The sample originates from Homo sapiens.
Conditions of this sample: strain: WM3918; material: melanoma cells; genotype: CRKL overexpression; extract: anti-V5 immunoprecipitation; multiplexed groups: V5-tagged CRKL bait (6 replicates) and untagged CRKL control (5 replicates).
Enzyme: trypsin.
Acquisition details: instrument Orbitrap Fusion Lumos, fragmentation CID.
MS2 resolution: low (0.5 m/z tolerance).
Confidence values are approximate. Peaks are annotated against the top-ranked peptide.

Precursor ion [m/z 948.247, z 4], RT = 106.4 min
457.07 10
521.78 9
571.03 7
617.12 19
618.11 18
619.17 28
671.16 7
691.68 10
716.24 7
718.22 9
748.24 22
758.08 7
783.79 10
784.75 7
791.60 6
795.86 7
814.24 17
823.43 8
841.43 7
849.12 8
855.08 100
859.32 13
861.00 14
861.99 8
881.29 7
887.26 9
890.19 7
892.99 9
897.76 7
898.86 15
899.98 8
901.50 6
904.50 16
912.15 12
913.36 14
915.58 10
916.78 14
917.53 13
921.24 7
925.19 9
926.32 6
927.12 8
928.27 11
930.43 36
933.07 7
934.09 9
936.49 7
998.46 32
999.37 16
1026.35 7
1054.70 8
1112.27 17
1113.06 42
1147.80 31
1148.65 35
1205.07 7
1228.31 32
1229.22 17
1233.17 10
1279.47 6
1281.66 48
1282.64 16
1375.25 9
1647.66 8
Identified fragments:
y(21)(3+): 855.08
y(21)(2+): 1281.66
y(17)(2+): 1113.06
y(15)(2+): 998.46
b(10): 1228.31
y(18)(2+): 1147.80
b(13)(2+): 748.24
b(10) 13C: 1229.22
b(6): 814.24
y(23)(3+): 916.78
b(7): 913.36
y(20)(2+): 1233.17
b(7)(2+): 457.07
b(12)(2+): 691.68
b(14)(2+): 783.79
b(8)(2+): 521.78
y(22)(3+): 892.99
y(6)-H2O or y(22)-H2O(3+): 887.26
b(3): 571.03
a(5): 671.16
b(15)(2+): 841.43
b(16)(2+): 897.76
Potential peptides:
1. [TMT6plex]-DPEAGDVEADPGLADLPQQLLFVHQGETELK[TMT6plex] (strong, 90%)
Mods: a TMT 6/10/11-plex tag on the N-terminus and a TMT 6/10/11-plex tag on K31
Monoisotopic mass: 3788.9514 Da
Backbone bonds with an ion: 12 of 30
Organism: Homo sapiens
Measured neutral mass: 3788.959 Da
Order not shown by the fragments: D1-E3, A4-D6, P17-K31